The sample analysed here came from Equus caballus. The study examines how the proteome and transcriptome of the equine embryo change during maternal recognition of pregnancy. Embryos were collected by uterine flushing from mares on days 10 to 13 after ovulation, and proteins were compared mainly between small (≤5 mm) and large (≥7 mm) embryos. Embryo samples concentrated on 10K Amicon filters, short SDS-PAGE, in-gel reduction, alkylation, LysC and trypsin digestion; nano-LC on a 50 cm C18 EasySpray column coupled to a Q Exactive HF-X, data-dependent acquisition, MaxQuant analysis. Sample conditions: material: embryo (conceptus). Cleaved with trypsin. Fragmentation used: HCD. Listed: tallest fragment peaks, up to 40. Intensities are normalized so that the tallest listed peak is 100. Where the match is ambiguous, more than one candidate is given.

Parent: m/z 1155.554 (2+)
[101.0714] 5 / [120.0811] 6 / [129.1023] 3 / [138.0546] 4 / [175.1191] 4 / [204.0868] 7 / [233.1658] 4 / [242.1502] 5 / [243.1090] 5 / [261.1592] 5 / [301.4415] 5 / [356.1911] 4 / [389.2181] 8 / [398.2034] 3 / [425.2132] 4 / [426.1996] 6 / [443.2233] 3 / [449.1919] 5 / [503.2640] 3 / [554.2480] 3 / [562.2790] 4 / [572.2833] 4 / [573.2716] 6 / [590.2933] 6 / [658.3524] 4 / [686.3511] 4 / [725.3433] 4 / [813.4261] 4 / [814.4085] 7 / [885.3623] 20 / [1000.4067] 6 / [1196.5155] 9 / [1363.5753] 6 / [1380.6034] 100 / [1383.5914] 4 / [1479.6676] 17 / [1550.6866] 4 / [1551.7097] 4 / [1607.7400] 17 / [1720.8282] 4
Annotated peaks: 175.1191 y1 +R, 449.1919 y3 +C(cam)N, 562.2790 y4 +L, 725.3433 y5 +Y, 885.3623 y6 +C(cam), 1000.4067 y7 +D, 1196.5155 y9 +PV, 1380.6034 y11 +PS, 1479.6676 y12 +V, 1550.6866 y13 +A, 1607.7400 y14 +G, 1720.8282 y15 +L, 261.1592 b2 +FL, 389.2181 b3 +Q, 503.2640 b4 +N, 590.2933 b5 +S, 1363.5753 y11-NH3, 572.2833 b5-H2O, 573.2716 b5-NH3, 686.3511 b6-NH3, 813.4261 b8-H2O, 814.4085 b8-NH3, 233.1658 a2, 242.1502 int LQ, 243.1090 int QN, 356.1911 int LQN, 443.2233 int LQNS, 101.0714 imm(Q), 120.0811 imm(F)
Best candidate: FLQNSLGAVPSPVDC(cam)YLC(cam)NR (prob. 99%)
PTMs: carbamidomethylation on C15 and carbamidomethylation on C18 | Calculated mass: 2309.0933 Da | Matched intensity: 85% | Neutral mass: 2309.093 Da | Residues whose order the peaks leave open: F1-L2, P10-S11, P12-V13, C18-N19